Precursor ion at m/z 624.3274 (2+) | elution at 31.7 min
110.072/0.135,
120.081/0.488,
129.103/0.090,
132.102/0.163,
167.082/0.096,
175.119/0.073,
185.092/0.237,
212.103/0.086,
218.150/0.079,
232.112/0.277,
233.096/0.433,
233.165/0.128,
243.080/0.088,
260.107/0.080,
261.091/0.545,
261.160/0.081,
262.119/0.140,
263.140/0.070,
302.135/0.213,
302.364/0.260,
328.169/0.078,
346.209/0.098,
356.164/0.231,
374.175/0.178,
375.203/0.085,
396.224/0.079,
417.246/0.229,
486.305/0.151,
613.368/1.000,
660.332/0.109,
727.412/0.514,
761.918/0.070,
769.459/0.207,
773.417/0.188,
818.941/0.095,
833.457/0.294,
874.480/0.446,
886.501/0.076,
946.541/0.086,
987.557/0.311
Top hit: EMLFNPVAQAK (99%)
Modified residues: none; Molecular formula: C56H90N14O16S; Calculated mass: 1246.6380 Da; Bond coverage: 7 of 10; Neutral mass: 1246.640 Da
Fragment assignments: 120.08 -> immonium F | 129.10 -> y1-H2O | 212.10 -> NP internal | 218.15 -> y2 | 233.10 -> a2 | 233.17 -> LF-CO internal | 243.08 -> b2-H2O | 261.09 -> b2 | 261.16 -> LF internal | 262.12 -> FN internal | 346.21 -> y3 | 356.16 -> b3-H2O | 374.18 -> b3 | 375.20 -> LFN internal | 396.22 -> PVAQ internal | 417.25 -> y4 | 613.37 -> y6 | 727.41 -> y7 | 874.48 -> y8 | 987.56 -> y9

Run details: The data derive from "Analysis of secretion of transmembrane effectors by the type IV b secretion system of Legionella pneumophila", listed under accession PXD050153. Species sampled: Legionella pneumophila. The digesting enzyme was trypsin. Fragment spectra were generated by HCD and measured on Q Exactive.